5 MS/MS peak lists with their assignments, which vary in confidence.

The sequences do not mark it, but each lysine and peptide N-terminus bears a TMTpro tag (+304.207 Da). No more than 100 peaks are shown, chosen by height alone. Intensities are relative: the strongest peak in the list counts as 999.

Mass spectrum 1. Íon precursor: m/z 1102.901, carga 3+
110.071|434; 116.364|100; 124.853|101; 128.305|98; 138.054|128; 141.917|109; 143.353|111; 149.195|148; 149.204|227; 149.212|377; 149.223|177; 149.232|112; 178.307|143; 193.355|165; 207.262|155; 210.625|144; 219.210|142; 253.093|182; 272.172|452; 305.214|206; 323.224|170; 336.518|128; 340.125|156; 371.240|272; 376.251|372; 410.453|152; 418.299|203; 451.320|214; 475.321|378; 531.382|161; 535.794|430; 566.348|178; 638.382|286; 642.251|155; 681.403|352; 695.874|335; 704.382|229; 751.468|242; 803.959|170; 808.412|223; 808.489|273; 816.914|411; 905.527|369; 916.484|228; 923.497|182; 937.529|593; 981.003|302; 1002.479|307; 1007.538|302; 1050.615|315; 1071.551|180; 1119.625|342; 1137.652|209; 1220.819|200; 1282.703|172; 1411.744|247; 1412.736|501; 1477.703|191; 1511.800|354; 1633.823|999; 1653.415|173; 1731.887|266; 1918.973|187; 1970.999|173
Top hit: AVYLGELSHDQDVVEYIM(ox)NQPNVVPR as its M+1 isotope
Reliability: 0.99
Neutral mass: 3305.681 Da (M+1 peak)
Peaks accounted for: 272.172 -> y2, 371.240 -> y3, 681.403 -> y6, 923.497 -> y8, 376.251 -> b1, 475.321 -> b2, 638.382 -> b3, 751.468 -> b4, 808.489 -> b5, 937.529 -> b6, 1050.615 -> b7, 1137.652 -> b8, 816.914 -> b12++, 1731.887 -> b13, 1119.625 -> y10-CH4SO, 340.125 -> internal SHD, 110.071 -> imm H, 305.214 -> cleaved tag

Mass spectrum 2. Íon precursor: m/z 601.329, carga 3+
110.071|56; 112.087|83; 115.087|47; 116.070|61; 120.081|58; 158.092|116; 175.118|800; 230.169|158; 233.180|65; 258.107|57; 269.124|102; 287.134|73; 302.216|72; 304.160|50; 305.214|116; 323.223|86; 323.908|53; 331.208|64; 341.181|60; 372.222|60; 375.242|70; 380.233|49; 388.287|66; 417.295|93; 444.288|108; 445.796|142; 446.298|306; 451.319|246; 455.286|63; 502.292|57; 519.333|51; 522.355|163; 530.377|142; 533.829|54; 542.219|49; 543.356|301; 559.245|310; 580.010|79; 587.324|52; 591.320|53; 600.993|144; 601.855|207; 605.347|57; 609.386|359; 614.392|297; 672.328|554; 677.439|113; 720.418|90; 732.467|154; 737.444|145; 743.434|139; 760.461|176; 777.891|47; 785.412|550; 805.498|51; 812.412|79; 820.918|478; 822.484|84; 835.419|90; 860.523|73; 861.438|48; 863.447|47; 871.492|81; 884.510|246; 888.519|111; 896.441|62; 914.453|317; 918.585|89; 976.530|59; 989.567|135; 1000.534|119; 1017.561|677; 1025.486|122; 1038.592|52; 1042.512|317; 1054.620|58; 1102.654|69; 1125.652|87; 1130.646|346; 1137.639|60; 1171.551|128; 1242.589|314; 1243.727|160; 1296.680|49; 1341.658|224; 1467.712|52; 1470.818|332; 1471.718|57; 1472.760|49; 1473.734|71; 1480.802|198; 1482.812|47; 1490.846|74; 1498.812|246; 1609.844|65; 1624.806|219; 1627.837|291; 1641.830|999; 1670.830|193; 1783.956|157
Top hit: RVAEQELLD(-h2o)ASER
Reliability: 0.50
Runners-up: RVAEQELLDAS(-h2o)ER, 0.30
The site of the modification is ambiguous.
Neutral mass: 1800.965 Da
Peaks accounted for for the leading candidate: 175.118 -> y1, 304.160 -> y2, 559.245 -> y5, 672.328 -> y6, 785.412 -> y7, 914.453 -> y8, 1042.512 -> y9, 1171.551 -> y10, 1242.589 -> y11, 1341.658 -> y12, 760.461 -> b4, 888.519 -> b5, 1017.561 -> b6, 1130.646 -> b7, 1243.727 -> b8, 1498.812 -> b11, 158.092 -> y1-NH3, 287.134 -> y2-NH3, 542.219 -> y5-NH3, 896.441 -> y8-H2O, 1025.486 -> y9-NH3, 543.356 -> b2-NH3, 614.392 -> b3-NH3, 743.434 -> b4-NH3, 372.222 -> b4-NH3++, 871.492 -> b5-NH3, 1000.534 -> b6-NH3, 1480.802 -> b11-H2O, 1609.844 -> b12-H2O, 732.467 -> a4, 860.523 -> a5, 989.567 -> a6, 1102.654 -> a7, 1470.818 -> a11, 258.107 -> internal EQ, 112.087 -> imm R-NH3, 305.214 -> cleaved tag

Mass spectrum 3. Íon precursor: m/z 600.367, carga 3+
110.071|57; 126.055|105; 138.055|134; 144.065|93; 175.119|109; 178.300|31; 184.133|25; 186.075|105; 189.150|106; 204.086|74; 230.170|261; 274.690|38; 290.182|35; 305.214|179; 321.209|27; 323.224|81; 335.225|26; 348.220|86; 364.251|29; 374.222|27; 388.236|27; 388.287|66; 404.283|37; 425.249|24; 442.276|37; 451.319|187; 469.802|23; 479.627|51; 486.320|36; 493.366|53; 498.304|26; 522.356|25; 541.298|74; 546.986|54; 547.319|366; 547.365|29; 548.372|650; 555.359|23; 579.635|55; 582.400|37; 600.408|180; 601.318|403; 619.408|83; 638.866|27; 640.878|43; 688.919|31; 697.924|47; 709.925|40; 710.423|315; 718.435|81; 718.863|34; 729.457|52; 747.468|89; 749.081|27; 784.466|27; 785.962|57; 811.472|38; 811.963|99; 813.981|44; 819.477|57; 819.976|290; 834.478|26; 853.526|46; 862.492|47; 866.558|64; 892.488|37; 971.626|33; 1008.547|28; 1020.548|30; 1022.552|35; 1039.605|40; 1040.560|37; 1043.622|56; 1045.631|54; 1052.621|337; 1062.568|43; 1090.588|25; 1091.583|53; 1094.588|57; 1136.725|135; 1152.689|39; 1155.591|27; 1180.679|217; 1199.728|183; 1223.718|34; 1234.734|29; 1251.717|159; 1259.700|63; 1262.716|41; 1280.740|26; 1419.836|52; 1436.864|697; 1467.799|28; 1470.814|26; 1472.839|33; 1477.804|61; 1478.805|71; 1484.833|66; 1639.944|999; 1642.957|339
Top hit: KEAN(deam)QAPK
Reliability: 0.99
Neutral mass: 1798.079 Da
Peaks accounted for: 451.319 -> y1, 548.372 -> y2, 274.690 -> y2++, 619.408 -> y3, 747.468 -> y4, 862.492 -> y5, 1062.568 -> y7, 866.558 -> b2, 1052.621 -> b4, 1180.679 -> b5, 1251.717 -> b6, 729.457 -> y4-H2O, 1152.689 -> a5, 1223.718 -> a6, 305.214 -> cleaved tag

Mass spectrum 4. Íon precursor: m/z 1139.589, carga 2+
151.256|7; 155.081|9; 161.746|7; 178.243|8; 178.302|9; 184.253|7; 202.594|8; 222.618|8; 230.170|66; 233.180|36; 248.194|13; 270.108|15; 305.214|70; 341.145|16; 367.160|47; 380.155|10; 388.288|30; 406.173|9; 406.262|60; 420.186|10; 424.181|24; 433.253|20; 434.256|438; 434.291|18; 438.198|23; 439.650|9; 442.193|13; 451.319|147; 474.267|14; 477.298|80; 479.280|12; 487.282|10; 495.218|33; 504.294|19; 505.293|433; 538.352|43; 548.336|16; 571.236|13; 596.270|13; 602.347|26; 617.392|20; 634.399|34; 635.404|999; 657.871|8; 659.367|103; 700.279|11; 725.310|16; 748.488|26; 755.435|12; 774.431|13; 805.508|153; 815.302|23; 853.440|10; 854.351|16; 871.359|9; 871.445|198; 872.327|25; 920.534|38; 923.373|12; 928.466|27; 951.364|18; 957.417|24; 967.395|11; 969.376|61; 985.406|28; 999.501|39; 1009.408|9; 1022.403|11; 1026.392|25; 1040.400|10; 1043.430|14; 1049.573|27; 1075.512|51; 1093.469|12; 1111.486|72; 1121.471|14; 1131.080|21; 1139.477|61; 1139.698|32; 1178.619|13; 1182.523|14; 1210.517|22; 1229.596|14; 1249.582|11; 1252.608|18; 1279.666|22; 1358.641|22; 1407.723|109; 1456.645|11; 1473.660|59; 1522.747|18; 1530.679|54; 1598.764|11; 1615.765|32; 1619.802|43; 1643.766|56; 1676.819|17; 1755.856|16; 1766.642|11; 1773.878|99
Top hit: EAPGPN(deam)GATEEDGIPSK
Reliability: 0.99
Neutral mass: 2277.163 Da
Peaks accounted for: 451.319 -> y1, 538.352 -> y2, 635.404 -> y3, 748.488 -> y4, 805.508 -> y5, 920.534 -> y6, 1049.573 -> y7, 1178.619 -> y8, 1279.666 -> y9, 1407.723 -> y11, 1522.747 -> y12, 1619.802 -> y13, 1676.819 -> y14, 1773.878 -> y15, 434.256 -> b1, 505.293 -> b2, 602.347 -> b3, 659.367 -> b4, 871.445 -> b6, 928.466 -> b7, 999.501 -> b8, 1229.596 -> b10, 1358.641 -> b11, 1473.660 -> b12, 1530.679 -> b13, 1643.766 -> b14, 434.291 -> y1-NH3, 617.392 -> y3-H2O, 1755.856 -> y15-H2O, 487.282 -> b2-H2O, 853.440 -> b6-H2O, 1456.645 -> b12-NH3, 406.262 -> a1, 477.298 -> a2, 1615.765 -> a14, 1131.080 -> precursor-NH3++, 155.081 -> internal PG, 270.108 -> internal GPN(deam), 341.145 -> internal PN(deam)GA, 367.160 -> internal PGPN(deam), 424.181 -> internal PGPN(deam)G, 442.193 -> internal PN(deam)GAT, 495.218 -> internal PGPN(deam)GA, 571.236 -> internal PN(deam)GATE, 305.214 -> cleaved tag

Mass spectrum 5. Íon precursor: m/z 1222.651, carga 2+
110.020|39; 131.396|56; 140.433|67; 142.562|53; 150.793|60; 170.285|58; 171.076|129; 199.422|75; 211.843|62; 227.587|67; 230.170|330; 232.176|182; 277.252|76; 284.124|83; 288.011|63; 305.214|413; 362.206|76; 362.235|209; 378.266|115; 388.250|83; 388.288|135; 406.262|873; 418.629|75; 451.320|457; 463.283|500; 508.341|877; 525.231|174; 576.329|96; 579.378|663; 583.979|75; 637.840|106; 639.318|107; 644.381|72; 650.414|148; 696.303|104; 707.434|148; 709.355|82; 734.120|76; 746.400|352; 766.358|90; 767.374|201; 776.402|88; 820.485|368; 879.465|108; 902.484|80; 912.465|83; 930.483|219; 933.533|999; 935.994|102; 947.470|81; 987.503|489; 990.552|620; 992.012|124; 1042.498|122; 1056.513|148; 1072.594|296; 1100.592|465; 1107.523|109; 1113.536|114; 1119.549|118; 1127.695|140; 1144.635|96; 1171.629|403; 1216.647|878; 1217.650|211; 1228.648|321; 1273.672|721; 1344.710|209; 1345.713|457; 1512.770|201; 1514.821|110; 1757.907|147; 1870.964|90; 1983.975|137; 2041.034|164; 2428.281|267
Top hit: TGP(ox)P(ox)GPSGIAGP(ox)P(ox)GP(ox)P(ox)GAAGK
Reliability: 0.75
Neutral mass: 2443.287 Da
Peaks accounted for: 451.320 -> y1, 508.341 -> y2, 579.378 -> y3, 650.414 -> y4, 707.434 -> y5, 820.485 -> y6, 933.533 -> y7, 990.552 -> y8, 1216.647 -> y10, 1273.672 -> y11, 1344.710 -> y12, 1514.821 -> y14, 406.262 -> b1, 463.283 -> b2, 576.329 -> b3, 746.400 -> b5, 930.483 -> b7, 987.503 -> b8, 1100.592 -> b9, 1171.629 -> b10, 1228.648 -> b11, 912.465 -> b7-H2O, 378.266 -> a1, 902.484 -> a7, 1072.594 -> a9, 171.076 -> internal GP(ox), 284.124 -> internal GP(ox)P(ox), 525.231 -> internal P(ox)P(ox)GPSG, 305.214 -> cleaved tag, 1217.650 -> y10 iso1

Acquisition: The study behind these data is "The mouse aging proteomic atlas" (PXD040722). The sample under study is from Mus musculus. Cleaved with trypsin. Mass spectrometer: Orbitrap Fusion Lumos.